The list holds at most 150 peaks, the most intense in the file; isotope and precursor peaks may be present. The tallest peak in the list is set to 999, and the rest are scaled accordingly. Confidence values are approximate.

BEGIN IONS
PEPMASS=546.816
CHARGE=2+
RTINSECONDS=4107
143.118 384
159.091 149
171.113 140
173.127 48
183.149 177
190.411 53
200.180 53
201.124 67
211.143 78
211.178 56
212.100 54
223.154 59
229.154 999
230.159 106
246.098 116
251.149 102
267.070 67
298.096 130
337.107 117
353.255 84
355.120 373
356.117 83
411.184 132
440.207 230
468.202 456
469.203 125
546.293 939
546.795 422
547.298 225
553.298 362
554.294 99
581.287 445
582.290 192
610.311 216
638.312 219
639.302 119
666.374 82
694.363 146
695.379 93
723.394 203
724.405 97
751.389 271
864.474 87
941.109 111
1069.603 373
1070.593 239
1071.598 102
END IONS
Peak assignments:
229.154,y2 +PL
171.113,b2 +GL
638.312,b6
751.389,b7 +I
864.474,b8 +L
211.143,y2-18
143.118,a2
610.311,a6
723.394,a7
355.120,int. GC[Carbamidomethyl]H
468.202,int. LGC[Carbamidomethyl]H
230.159,y2 isotope
469.203,int. LGC[Carbamidomethyl]H isotope
Rank 1: GLLGC[Carbamidomethyl]HILPL (0.90)
Modified residues: carbamidomethylation on C5; Bonds covered: 4 of 9; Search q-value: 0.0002; From protein: Probable 26S proteasome regulatory subunit p27 (MMYC01_207429, A0A175VUV5); Position in protein: 220-229; Taxon: Madurella mycetomatis

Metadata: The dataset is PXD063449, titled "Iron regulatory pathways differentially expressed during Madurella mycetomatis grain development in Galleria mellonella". The sample material stems from Madurella mycetomatis. Sample details: strain: MM55; material: mycelia; treatment: iron limitation; time: 7 days; medium: iron-deplete yeast nitrogen base with glucose and glutamine, pH 6.5; extract: SDS lysate, FASP tryptic digest. Digestion: trypsin. Fragmentation was carried out by HCD, with Q Exactive as the instrument.